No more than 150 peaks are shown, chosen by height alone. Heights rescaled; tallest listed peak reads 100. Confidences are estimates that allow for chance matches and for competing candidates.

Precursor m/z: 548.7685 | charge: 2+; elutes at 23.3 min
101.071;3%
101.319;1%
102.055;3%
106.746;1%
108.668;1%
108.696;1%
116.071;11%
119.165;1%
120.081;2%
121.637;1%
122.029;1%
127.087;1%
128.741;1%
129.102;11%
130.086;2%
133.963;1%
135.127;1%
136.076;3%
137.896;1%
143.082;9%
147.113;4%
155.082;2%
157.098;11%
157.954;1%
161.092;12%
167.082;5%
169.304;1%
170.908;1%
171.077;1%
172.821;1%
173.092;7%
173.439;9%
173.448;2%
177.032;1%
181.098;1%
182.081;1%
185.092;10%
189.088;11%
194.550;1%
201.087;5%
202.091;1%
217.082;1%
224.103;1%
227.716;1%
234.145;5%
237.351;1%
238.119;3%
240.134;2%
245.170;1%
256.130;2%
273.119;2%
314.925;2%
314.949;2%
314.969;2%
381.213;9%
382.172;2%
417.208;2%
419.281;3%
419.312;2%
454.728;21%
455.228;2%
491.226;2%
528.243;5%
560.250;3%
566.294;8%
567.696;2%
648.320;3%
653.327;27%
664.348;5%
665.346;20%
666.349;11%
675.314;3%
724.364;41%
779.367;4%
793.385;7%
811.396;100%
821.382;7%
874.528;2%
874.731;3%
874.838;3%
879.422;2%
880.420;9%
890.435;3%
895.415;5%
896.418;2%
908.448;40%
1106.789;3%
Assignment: STPSASGQFSK
Match confidence: 99%
Modifications: none
Chemical formula: C46H73N13O18
Theoretical neutral mass: 1095.5197 Da
Matched intensity: 65%
Cleavages seen: 8 of 10
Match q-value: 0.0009
Protein match: Nuclear pore complex protein Nup214 (NUP214, P35658)
Protein's organism: Homo sapiens
Order not shown by the fragments: S1-T2, G7-Q8
Assignments: Imm-Q at 101.07; Imm-F at 120.08; y1-H2O+ at 129.10; y1-NH3+ at 130.09; y1+ at 147.11; internal PS-CO at 157.10; a2+ at 161.09; internal PS-H2O at 167.08; b2-H2O+ at 171.08; internal PS at 185.09; b2+ at 189.09; y2+ at 234.15; internal PSA-H2O at 238.12; internal PSA at 256.13; internal SGQ at 273.12; y3+ at 381.21; y9++ at 454.73; y9++ iso1 at 455.23; internal PSASGQ at 528.24; y5+ at 566.29; y6+ at 653.33; y7+ at 724.36; y8-H2O+ at 793.39; y8+ at 811.40; y9-H2O+ at 890.44; y9+ at 908.45

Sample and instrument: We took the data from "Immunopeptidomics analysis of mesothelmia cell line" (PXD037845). The analysed material came from Homo sapiens. No protease step here; the peptides were measured undigested. MS instrument: Orbitrap Fusion.